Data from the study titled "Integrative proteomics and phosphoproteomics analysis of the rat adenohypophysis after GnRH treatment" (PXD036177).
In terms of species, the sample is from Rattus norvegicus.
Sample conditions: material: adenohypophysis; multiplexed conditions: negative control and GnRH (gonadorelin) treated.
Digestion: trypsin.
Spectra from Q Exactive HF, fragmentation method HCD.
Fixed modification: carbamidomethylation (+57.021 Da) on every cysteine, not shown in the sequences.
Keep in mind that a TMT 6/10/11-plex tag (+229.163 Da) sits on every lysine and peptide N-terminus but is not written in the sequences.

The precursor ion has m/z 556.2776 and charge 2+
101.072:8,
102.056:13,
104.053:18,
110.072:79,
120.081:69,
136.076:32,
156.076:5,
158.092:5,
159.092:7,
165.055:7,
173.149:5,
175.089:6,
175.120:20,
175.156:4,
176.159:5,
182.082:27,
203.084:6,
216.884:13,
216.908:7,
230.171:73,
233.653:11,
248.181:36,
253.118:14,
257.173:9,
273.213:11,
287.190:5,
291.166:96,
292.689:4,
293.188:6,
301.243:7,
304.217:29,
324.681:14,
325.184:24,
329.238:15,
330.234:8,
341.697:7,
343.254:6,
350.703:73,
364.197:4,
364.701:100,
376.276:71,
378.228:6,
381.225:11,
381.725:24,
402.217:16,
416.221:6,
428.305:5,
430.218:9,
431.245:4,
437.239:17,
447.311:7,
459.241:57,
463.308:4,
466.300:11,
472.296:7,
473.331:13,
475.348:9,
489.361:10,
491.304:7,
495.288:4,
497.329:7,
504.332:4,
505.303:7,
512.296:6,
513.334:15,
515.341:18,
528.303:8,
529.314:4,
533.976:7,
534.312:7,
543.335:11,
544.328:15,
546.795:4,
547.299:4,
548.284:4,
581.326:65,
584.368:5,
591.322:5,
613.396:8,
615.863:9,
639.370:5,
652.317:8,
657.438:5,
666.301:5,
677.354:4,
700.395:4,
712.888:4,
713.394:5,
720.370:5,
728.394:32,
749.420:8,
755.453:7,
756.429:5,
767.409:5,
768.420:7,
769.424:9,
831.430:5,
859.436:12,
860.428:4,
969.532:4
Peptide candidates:
1) VHDFMAY 95%
Mods: only the fixed ones | Molecular formula: C49[13C]4H75N10[15N]O13S | Calculated mass: 1110.5371 Da | Share of listed intensity explained: 37% | Bond coverage: 6 of 6 | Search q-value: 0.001 | From protein: Inhibitor of nuclear factor kappa-B kinase-interacting protein (Ikbip, Q5EAJ6) | Location: 345-351 | Precursor neutral mass: 1110.541 Da | Stretches of unproven order: none
Peak annotations: imm(M) (104.053) | imm(H) (110.072) | imm(F) (120.081) | imm(Y) (136.076) | y1 (182.082) | intact tag (230.171) | y2 (253.118) | a1 (301.243) | b1 (329.238) | b4^2+ (364.701) | b5^2+ (430.218) | b2 (466.300) | b3 (581.326) | a4 (700.395) | b4 (728.394) | b5 (859.436)